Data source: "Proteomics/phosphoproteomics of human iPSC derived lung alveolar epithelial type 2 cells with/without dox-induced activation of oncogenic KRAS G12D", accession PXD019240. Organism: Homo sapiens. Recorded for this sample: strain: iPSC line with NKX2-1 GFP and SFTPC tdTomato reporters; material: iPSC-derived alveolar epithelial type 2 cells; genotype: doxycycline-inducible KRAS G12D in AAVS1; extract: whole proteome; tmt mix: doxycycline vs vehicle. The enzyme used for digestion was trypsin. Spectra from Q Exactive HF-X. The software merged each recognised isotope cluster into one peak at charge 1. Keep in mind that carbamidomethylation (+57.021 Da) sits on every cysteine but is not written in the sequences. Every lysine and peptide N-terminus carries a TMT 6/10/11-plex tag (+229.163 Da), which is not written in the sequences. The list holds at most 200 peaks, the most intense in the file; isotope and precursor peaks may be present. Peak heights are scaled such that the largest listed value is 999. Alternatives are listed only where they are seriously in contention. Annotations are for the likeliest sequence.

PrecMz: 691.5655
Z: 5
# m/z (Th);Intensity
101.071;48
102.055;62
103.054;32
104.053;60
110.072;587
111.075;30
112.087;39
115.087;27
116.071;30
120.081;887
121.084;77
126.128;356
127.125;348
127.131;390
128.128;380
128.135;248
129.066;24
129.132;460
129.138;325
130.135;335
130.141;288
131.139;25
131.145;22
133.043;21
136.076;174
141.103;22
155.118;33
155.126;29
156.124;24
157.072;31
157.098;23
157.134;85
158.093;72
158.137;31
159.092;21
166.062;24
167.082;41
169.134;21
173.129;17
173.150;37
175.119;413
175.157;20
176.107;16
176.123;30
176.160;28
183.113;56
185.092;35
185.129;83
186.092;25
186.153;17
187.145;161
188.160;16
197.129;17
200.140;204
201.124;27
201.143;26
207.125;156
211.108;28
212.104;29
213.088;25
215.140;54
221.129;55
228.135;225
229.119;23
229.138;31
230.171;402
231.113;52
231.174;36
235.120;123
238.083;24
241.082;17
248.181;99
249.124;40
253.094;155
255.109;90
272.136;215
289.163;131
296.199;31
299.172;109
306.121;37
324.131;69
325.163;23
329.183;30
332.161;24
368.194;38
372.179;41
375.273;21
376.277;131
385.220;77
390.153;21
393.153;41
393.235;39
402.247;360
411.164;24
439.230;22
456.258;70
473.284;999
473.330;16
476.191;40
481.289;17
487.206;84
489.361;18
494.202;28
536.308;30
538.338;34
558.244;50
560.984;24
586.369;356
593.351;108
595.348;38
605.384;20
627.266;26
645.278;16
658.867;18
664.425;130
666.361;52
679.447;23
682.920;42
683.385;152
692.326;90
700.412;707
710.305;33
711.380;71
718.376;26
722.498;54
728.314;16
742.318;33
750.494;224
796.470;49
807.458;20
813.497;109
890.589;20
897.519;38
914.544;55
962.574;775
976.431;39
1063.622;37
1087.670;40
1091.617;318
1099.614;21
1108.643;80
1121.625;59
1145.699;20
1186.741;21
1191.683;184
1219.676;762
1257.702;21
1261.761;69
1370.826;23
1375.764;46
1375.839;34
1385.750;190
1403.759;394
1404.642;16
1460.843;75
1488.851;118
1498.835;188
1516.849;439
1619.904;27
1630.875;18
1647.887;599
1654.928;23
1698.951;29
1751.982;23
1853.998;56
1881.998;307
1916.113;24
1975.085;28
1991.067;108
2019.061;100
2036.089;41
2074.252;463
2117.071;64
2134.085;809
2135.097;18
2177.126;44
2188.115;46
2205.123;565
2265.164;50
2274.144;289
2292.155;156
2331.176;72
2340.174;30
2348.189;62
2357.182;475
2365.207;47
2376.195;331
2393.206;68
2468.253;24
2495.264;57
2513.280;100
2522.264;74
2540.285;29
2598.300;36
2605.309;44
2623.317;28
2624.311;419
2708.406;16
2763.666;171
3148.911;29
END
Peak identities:
175.12  y1 +R
289.16  y2 +N
402.25  y3 +L
473.28  y4 +A
586.37  y5 +I
700.41  y6 +N
813.50  y7 +I
914.54  y8 +T
718.38  y13²⁺
393.24  b1 +Y
750.49  b2 +K
962.57  b4 +PD
1091.62  b5 +E
1219.68  b6 +Q
658.87  b7²⁺ +P
1403.76  b8 +S
1516.85  b9 +L
1647.89  b10 +M
1882.00  b12 +PH
2019.06  b13 +H
2134.09  b14 +D
2205.12  b15 +A
2292.16  b16 +S
2393.21  b17 +T
2540.29  b18 +F
158.09  y1-NH3
272.14  y2-NH3
385.22  y3-NH3
456.26  y4-NH3
683.39  y6-NH3
796.47  y7-NH3
897.52  y8-NH3
1385.75  b8-H2O
1498.84  b9-H2O
2117.07  b14-NH3
2188.12  b15-NH3
2274.14  b16-H2O
2376.20  b17-NH3
2522.26  b18-H2O
2623.32  b19-H2O
2624.31  b19-NH3
722.50  a2
1063.62  a5
1191.68  a6
1375.76  a8
1488.85  a9
1854.00  a12
1991.07  a13
2177.13  a15
2365.21  a17
157.10  PS-CO internal
157.13  IA-CO internal
167.08  PS-H2O internal
173.13  SL-CO internal
183.11  SL-H2O internal
185.09  PS internal
185.13  IA internal
187.15  TI-CO internal
197.13  TI-H2O internal
200.14  IN-CO internal
201.12  SL internal
207.13  PH-CO internal
213.09  PD internal
215.14  TI internal
221.13  TF-CO internal
228.14  IN internal
231.11  TF-H2O internal
235.12  PH internal
249.12  TF internal
253.09  HD internal
299.17  NIA internal
324.13  HDA internal
329.18  TIN internal
372.18  PHH internal
390.15  HHD internal
411.16  HDAS internal
487.21  PHHD internal
558.24  PHHDA internal
645.28  PHHDAS internal
101.07  Imm-Q
102.06  Imm-E
104.05  Imm-M
110.07  Imm-H
112.09  Imm-R-NH3
120.08  Imm-F
136.08  Imm-Y
230.17  whole tag
126.13  reporter ion
127.13  reporter ion
127.13  reporter ion
128.13  reporter ion
128.14  reporter ion
129.13  reporter ion
129.14  reporter ion
130.14  reporter ion
130.14  reporter ion
131.14  reporter ion
131.15  reporter ion
111.08  Imm-H iso1
121.08  Imm-F iso1
176.12  y1 iso1
201.14  IN-CO internal iso1
229.14  IN internal iso1
231.17  whole tag iso1
2135.10  b14 iso1
Possible peptides:
#1 YKPDEQPSLMPHHDASTFTINIALNR	firm
Molecular formula: C148[13C]8H243N39[15N]2O45S | Mass error: -0.2 ppm | Share of listed intensity explained: 81% | Cleavages seen: 23 of 25 | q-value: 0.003 | Neutral mass: 3452.791 Da